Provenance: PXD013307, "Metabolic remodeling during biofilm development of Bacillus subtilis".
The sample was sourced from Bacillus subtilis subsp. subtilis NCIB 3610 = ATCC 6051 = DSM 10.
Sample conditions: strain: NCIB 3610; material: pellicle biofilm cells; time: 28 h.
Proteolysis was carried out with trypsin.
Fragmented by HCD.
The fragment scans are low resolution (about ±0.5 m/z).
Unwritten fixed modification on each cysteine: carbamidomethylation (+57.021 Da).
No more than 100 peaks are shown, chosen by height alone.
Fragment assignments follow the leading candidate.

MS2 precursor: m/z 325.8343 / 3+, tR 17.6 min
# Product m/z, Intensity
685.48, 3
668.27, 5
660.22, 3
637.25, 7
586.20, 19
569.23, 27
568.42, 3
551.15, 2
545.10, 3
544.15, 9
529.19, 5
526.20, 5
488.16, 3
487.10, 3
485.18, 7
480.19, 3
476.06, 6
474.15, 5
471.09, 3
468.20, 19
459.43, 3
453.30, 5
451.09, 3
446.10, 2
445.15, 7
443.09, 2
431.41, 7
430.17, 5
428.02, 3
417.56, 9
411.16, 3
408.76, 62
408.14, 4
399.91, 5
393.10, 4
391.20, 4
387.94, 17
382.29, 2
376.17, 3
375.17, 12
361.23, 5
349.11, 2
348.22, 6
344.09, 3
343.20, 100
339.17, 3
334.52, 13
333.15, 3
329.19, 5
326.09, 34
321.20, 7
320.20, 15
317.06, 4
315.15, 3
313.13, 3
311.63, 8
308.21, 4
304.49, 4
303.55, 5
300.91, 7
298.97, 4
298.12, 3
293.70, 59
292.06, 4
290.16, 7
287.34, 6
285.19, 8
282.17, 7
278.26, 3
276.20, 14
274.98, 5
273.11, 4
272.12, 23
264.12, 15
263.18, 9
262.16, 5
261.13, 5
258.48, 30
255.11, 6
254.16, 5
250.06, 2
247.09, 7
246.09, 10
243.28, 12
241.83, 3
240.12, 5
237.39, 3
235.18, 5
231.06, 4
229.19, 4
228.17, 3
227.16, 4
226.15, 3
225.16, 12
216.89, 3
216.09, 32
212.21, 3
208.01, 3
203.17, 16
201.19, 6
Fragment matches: y2 +EK = 276.20; y3 +V = 375.17; y6(2+) +HYV = 387.94; b4 = 339.17; p-H2O(3+) = 320.20; y3 isotope = 376.17
Best match: GGSHYVVEK
Posterior probability: 0.90
Precursor mass error: -1.1 ppm | Intensity explained: 7% | Taxon: Bacillus subtilis | Neutral mass: 974.481 Da | Stretches of unproven order: G1-S3, Y5-V6, E8-K9